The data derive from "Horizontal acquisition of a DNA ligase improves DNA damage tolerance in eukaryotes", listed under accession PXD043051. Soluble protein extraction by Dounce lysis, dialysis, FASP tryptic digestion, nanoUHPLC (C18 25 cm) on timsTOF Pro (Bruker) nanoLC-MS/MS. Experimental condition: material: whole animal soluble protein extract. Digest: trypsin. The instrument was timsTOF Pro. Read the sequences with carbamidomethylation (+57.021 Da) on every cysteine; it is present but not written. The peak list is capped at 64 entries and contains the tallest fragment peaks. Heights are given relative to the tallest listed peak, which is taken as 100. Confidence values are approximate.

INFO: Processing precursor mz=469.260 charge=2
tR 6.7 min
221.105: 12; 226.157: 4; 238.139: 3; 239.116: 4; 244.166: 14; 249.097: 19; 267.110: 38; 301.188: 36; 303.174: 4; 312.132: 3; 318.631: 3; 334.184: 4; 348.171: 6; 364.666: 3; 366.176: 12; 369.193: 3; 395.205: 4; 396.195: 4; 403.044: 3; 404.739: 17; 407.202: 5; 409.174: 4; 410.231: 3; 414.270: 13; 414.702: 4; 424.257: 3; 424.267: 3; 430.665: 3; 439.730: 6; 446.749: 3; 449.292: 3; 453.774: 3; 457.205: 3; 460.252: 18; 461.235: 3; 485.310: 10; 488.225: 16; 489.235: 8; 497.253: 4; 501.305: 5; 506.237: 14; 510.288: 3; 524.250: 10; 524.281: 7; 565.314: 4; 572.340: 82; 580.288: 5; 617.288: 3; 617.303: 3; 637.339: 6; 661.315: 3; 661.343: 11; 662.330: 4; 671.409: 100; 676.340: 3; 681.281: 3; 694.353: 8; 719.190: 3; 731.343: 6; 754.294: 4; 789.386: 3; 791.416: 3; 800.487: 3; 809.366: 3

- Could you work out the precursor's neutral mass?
  Neutral mass = 2 × (m/z − 1.00728) = 936.505 Da.

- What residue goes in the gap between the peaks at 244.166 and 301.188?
  Between the peaks lies a gap of 57.022, matching glycine (G), for which the residue mass is 57.021.

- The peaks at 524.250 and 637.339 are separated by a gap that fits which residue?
  Peak-to-peak difference 113.089; matches leucine or isoleucine (L/I), residue mass 113.084.

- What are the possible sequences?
  Q[Deamidated]HVSAIGPK [almost certain]

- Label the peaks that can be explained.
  [(244.166, "y2"), (301.188, "y3"), (414.270, "y4"), (485.310, "y5"), (572.340, "y6"), (671.409, "y7"), (404.739, "y8²⁺"), (267.110, "b2"), (366.176, "b3"), (524.250, "b5"), (637.339, "b6"), (694.353, "b7"), (791.416, "b8"), (226.157, "y2-H2O"), (249.097, "b2-H2O"), (348.171, "b3-H2O"), (506.237, "b5-H2O"), (676.340, "b7-H2O"), (239.116, "a2"), (460.252, "prec-H2O²⁺"), (395.205, "int HVSA")]

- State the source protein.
  Major vault protein (EDS130_LOCUS29728, A0A815CEV5, Adineta ricciae), residues 781 to 789 (other genes whose proteins hold it: 3).

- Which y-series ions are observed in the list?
  y2, y3, y4, y5, y6, y7 and y8.

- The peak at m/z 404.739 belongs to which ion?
  The ion observed at m/z 404.739 is y8²⁺. It represents the last 8 residues (HVSAIGPK), charge 2+.

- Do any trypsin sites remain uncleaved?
  No missed sites.